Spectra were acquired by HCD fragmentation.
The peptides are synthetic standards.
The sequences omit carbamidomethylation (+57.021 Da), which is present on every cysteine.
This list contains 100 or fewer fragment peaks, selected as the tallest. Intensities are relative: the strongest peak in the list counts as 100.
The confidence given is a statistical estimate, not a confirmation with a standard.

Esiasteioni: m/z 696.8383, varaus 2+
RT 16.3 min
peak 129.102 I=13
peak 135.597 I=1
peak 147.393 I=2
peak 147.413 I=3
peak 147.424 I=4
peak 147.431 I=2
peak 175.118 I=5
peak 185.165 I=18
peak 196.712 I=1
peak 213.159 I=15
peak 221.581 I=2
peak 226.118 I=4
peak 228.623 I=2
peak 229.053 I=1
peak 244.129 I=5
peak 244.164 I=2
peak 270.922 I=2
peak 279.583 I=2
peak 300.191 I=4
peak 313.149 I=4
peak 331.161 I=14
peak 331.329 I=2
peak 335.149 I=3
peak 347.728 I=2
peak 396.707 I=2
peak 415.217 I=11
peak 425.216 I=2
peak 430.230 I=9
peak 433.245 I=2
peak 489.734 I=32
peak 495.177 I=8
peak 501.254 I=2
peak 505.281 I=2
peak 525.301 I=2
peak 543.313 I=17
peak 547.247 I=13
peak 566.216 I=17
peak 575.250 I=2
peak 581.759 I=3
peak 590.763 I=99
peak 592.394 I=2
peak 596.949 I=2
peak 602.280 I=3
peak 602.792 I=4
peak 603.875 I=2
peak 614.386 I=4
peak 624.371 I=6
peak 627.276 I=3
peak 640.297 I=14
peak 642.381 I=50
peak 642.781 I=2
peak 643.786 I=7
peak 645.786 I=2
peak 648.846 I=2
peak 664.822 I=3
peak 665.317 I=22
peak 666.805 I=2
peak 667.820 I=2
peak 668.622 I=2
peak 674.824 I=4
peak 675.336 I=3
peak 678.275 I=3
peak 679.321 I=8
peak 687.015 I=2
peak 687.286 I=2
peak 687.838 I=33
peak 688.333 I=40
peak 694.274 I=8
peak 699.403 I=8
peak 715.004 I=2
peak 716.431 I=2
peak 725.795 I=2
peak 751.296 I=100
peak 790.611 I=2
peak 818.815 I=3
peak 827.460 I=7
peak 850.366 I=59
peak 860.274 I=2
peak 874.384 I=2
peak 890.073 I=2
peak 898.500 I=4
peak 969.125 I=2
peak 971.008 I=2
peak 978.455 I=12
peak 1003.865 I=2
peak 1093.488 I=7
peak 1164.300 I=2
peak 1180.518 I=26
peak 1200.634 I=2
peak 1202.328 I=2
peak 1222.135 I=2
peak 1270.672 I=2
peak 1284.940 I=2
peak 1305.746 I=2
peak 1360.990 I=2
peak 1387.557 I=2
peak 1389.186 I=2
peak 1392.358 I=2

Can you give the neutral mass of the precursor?
The value is 1391.662 Da, the product of (m/z − 1.00728) and 2.

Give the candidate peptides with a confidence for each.
LVSDKVGQACCR, 99%

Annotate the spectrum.
175.118 -> y1, 335.149 -> y2, 495.177 -> y3, 566.216 -> y4, 694.274 -> y5, 751.296 -> y6, 850.366 -> y7, 978.455 -> y8, 489.734 -> y8++, 1093.488 -> y9, 547.247 -> y9++, 1180.518 -> y10, 590.763 -> y10++, 640.297 -> y11++, 213.159 -> b2, 300.191 -> b3, 415.217 -> b4, 543.313 -> b5, 642.381 -> b6, 699.403 -> b7, 827.460 -> b8, 898.500 -> b9, 581.759 -> y10-H2O++, 525.301 -> b5-H2O, 624.371 -> b6-H2O, 185.165 -> a2, 614.386 -> a6, 687.838 -> parent-H2O++, 244.129 -> int DK, 313.149 -> int SDK-H2O, 331.161 -> int SDK, 430.230 -> int VSDK

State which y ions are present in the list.
y1, y2, y3, y4, y5, y6, y7, y8, y9, y10 and y11.

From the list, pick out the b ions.
b2, b3, b4, b5, b6, b7, b8 and b9.